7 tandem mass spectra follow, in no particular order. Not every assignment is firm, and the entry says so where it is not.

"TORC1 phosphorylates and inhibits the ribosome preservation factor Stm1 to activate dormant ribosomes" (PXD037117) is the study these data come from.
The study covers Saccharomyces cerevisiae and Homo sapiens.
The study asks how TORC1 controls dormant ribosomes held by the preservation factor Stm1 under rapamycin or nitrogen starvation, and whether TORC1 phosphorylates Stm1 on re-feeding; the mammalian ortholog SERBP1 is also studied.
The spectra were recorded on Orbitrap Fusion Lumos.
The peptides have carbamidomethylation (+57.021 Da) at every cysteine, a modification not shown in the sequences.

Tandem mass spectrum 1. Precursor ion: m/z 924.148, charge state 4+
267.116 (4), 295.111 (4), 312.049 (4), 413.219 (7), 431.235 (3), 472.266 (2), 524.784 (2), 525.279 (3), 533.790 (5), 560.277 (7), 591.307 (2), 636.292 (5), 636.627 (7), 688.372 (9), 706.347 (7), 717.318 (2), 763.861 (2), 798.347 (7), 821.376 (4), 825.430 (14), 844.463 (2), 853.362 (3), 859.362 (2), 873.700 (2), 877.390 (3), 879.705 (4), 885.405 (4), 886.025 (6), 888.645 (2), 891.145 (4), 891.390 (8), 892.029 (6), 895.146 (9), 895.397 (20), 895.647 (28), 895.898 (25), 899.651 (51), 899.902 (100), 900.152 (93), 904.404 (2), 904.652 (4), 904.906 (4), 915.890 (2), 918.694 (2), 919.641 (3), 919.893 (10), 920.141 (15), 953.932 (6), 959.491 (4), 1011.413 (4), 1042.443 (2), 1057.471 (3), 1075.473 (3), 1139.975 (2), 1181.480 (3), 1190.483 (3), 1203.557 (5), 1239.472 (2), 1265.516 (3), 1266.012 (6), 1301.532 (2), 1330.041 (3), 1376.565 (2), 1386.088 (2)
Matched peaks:
  413.219 y6^2+
  431.235 y3
  472.266 b4-H3PO4
  524.784 y8-H2O^2+
  525.279 y8-NH3^2+
  533.790 y8^2+
  560.277 y4
  591.307 y9^2+
  636.292 y15^3+
  636.627 y15^3+ M+1
  688.372 y5
  706.347 y11^2+
  717.318 y17^3+
  763.861 y12^2+
  798.347 y19^3+
  821.376 y13^2+
  825.430 y6
  844.463 b8-H3PO4
  879.705 y21^3+
  885.405 y14^2+
  899.651 p-H3PO4^4+
  899.902 p-H3PO4^4+ M+1
  900.152 p-H3PO4^4+ M+2
  919.641 p-H2O^4+
  919.893 p-NH3^4+
  920.141 p-NH3^4+ M+1
  953.932 y15^2+
  959.491 b9-H3PO4
  1057.471 b9
  1075.473 y17^2+
  1203.557 b11-H3PO4
  1265.516 b22-H3PO4^2+
  1266.012 b22-H3PO4^2+ M+1
  1301.532 b11
  1376.565 y22^2+
  1386.088 b24-H3PO4^2+
Proposed sequence: RVFS[+79.9663]TSAIDEDNENEHQDDTEDQIHKEQQR (65%); alternatively RVFST[+79.9663]SAIDEDNENEHQDDTEDQIHKEQQR (20%); alternatively RVFSTS[+79.9663]AIDEDNENEHQDDTEDQIHKEQQR (15%)

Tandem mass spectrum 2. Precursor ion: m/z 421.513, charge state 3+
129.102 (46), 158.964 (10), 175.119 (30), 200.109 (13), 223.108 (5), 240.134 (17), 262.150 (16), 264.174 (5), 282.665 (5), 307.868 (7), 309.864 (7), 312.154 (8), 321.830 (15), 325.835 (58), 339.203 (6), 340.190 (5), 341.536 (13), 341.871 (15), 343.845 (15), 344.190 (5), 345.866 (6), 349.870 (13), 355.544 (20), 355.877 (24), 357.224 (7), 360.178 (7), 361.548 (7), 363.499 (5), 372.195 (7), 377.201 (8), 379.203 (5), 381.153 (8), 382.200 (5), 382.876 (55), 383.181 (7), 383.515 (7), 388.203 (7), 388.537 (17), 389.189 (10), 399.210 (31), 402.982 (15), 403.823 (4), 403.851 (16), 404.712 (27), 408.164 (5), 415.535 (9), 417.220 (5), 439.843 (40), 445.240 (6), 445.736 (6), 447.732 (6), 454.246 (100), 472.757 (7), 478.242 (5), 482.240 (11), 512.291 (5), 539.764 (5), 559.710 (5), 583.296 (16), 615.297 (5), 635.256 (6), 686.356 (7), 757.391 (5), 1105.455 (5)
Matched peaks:
  175.119 y1
  200.109 y3^2+
  262.150 y2
  379.203 y7^2+
  399.210 y3
  408.164 b4-H3PO4
  447.732 y8^2+
  482.240 y9-H3PO4^2+
  512.291 y4
  686.356 y6
  757.391 y7
Proposed sequence: SNS[+79.9663]HASSLHSR (80%); alternatively S[+79.9663]NSHASSLHSR (15%)

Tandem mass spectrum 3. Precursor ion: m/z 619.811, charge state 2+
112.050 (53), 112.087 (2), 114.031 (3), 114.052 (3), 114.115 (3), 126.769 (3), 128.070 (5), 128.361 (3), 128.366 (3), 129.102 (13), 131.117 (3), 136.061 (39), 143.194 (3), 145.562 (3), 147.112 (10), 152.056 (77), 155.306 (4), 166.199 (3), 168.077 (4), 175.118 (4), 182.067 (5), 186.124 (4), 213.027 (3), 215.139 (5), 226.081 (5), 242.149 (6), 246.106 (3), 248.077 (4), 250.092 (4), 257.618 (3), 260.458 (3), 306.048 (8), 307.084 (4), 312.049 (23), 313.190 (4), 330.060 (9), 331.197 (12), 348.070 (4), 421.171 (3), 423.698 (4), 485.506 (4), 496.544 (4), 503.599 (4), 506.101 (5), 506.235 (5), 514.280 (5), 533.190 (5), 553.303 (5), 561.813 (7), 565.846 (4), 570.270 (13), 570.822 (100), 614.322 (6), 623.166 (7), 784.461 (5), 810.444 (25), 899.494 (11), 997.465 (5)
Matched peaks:
  112.087 imm R-NH3
  129.102 y1-H2O
  147.112 y1
  242.149 b2
  313.190 y3-H2O
  331.197 y3
  514.280 y9-H3PO4^2+
  570.822 p-H3PO4^2+
  614.322 b5
  784.461 y7-H3PO4
  810.444 b7-H3PO4
  899.494 y8-H3PO4
  997.465 y8
Proposed sequence: LQDTRIT[+79.9663]PSK (95%)
Mods: phosphorylation on T7
Elemental formula: C49H88N15O20P
Theoretical neutral mass: 1237.6068 Da
Explained intensity: 35%
Stretches of unproven order: L1-Q2, D3-R5, I6-T7, P8-S9

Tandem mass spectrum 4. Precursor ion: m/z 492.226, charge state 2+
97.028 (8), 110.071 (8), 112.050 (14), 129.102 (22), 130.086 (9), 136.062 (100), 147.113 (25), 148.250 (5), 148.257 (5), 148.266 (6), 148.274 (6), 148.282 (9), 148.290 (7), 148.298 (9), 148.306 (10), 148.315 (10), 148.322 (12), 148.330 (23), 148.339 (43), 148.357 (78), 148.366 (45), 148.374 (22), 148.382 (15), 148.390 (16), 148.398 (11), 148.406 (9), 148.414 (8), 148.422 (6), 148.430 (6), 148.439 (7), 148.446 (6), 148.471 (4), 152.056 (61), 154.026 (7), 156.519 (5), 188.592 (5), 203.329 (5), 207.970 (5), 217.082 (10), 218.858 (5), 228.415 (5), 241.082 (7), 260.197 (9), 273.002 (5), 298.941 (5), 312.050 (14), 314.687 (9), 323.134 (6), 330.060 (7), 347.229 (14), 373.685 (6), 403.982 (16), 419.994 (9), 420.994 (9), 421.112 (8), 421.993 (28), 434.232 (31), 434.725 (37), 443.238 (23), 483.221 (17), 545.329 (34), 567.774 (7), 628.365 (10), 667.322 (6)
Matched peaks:
  129.102 y1-H2O
  130.086 y1-NH3
  147.113 y1
  241.082 b2-NH3
  260.197 y2
  314.687 y6-H3PO4^2+
  347.229 y3
  421.112 b3-H2O
  443.238 p-H3PO4^2+
  483.221 p-H2O^2+
  545.329 y5
  628.365 y6-H3PO4
Proposed sequence: QET[+79.9663]PTSIK (99%)
Mods: phosphorylation on T3
Elemental formula: C38H67N10O18P
Theoretical neutral mass: 982.4372 Da
Explained intensity: 19%
Stretches of unproven order: Q1-T3, P4-T5

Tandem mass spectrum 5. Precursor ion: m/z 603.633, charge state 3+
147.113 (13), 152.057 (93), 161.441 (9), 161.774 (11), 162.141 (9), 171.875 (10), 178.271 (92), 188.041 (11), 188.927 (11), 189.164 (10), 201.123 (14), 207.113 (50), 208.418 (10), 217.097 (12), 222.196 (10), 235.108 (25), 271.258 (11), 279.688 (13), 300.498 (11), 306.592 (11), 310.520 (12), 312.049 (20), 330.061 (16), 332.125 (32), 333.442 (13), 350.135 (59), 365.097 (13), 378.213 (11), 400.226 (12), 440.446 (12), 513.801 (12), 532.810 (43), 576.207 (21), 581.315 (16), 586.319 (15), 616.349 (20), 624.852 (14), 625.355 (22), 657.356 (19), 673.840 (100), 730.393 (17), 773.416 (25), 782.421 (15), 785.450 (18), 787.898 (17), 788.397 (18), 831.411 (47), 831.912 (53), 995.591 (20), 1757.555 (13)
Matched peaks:
  147.113 y1
  207.113 a2
  217.097 b2-H2O
  235.108 b2
  332.125 b3-H2O
  350.135 b3
  532.810 y10-H3PO4^2+
  586.319 y5
  624.852 y12-H3PO4^2+
  657.356 y6
  673.840 y12^2+
  782.421 y15-H3PO4^2+
  785.450 y7
  787.898 y14^2+
  788.397 y14^2+ M+1
  831.411 y15^2+
  831.912 y15^2+ M+1
  995.591 y9
Proposed sequence: FSDLPSS[+79.9663]PIKAPNVEK (95%)
Mods: phosphorylation on S7
Elemental formula: C78H126N19O28P
Theoretical neutral mass: 1807.8757 Da
Explained intensity: 49%
Stretches of unproven order: P5-S7, P8-I9, P12-E15

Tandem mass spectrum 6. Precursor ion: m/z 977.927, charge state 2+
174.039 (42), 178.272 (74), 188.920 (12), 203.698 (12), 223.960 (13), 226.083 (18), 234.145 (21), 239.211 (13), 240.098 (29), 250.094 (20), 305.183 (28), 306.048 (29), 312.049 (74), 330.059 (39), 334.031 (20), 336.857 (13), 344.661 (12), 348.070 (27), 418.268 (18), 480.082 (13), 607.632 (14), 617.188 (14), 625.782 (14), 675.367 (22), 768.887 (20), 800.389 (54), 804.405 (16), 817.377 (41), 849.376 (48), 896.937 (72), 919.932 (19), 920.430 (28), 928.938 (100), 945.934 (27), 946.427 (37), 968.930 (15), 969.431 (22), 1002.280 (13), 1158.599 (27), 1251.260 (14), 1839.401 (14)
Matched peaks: nothing assigned
Proposed sequence: unknown

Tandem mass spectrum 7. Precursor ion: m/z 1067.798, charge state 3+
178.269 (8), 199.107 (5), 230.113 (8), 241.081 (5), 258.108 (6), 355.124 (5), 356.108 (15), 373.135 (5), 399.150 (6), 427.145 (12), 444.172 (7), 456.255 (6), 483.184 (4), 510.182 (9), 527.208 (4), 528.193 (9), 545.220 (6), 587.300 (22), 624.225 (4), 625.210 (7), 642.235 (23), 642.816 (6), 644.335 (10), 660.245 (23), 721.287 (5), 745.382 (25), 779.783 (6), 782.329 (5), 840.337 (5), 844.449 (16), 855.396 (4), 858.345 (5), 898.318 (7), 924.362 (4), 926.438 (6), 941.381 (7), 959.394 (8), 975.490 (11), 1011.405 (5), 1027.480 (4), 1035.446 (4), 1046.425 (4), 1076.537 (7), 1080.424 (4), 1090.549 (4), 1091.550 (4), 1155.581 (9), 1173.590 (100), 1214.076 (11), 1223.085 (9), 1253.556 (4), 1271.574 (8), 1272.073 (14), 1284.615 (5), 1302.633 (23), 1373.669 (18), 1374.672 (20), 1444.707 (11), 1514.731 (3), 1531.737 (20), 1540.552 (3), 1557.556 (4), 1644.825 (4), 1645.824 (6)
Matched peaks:
  199.107 PT internal
  230.113 a2
  241.081 b2-NH3
  258.108 b2
  355.124 b3-H2O
  356.108 b3-NH3
  373.135 b3
  427.145 b4-NH3
  444.172 b4
  456.255 y4
  527.208 b5-H2O
  528.193 b5-NH3
  545.220 b5
  587.300 y11^2+
  642.235 b6-H2O
  642.816 y12-H2O^2+
  644.335 y6
  660.245 b6
  745.382 y7
  840.337 b8-H2O
  844.449 y8
  858.345 b8
  941.381 b9-H2O
  959.394 b9
  975.490 y9
  1046.425 b10
  1076.537 y10
  1155.581 y11-H2O
  1173.590 y11
  1271.574 y24^2+
  1272.073 y24^2+ M+1
  1284.615 y12-H2O
  1302.633 y12
  1373.669 y13
  1374.672 y13 M+1
  1444.707 y14
  1531.737 y15
  1557.556 b14
  1644.825 y16
  1645.824 y16 M+1
Proposed sequence: QEDATDPTTSS[+79.9663]TNELSAAEPTMVTSTHATK (50%); alternatively QEDATDPTTSST[+79.9663]NELSAAEPTMVTSTHATK (20%); alternatively QEDATDPTTS[+79.9663]STNELSAAEPTMVTSTHATK (20%); alternatively QEDATDPTT[+79.9663]SSTNELSAAEPTMVTSTHATK (5%)